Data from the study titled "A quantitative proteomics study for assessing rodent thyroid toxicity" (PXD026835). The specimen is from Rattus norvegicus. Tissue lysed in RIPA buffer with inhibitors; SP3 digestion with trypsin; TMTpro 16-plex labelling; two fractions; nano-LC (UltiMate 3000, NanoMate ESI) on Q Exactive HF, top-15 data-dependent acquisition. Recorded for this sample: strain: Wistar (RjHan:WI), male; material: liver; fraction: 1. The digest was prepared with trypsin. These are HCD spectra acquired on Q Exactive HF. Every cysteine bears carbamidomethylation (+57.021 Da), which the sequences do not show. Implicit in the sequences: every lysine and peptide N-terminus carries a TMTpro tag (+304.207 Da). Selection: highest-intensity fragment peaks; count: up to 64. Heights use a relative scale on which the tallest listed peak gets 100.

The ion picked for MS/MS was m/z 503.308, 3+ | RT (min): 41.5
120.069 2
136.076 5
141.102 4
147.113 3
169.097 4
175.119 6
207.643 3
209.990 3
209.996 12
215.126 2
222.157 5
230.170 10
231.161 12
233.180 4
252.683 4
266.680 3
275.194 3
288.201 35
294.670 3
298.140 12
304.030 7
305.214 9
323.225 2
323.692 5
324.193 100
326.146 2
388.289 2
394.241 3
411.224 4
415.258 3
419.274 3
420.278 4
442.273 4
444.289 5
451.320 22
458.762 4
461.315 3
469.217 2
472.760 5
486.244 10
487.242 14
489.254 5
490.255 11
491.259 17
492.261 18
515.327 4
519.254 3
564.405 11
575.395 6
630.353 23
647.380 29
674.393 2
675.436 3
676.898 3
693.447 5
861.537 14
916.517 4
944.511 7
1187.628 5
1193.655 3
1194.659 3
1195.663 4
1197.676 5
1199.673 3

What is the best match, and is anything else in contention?
1. RADPAELK 99%

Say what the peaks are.
- 141.102: PA-CO internal
- 169.097: PA internal
- 231.161: b(1)++
- 266.680: b(2)++
- 298.140: PAE internal
- 305.214: cleaved tag
- 324.193: b(3)++
- 411.224: PAEL internal
- 451.320: y(1)
- 461.315: b(1)
- 472.760: b(6)++
- 515.327: b(2)-NH3
- 564.405: y(2)
- 630.353: b(3)-NH3
- 647.380: b(3)
- 675.436: y(3)-H2O
- 693.447: y(3)
- 861.537: y(5)
- 916.517: a(6)
- 944.511: b(6)

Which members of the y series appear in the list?
y1, y2, y3 and y5.

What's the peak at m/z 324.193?
For m/z 324.193, the assignment is b(3)++: the first 3 residues (RAD), charge 2+.

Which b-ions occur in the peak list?
b1, b2, b3 and b6.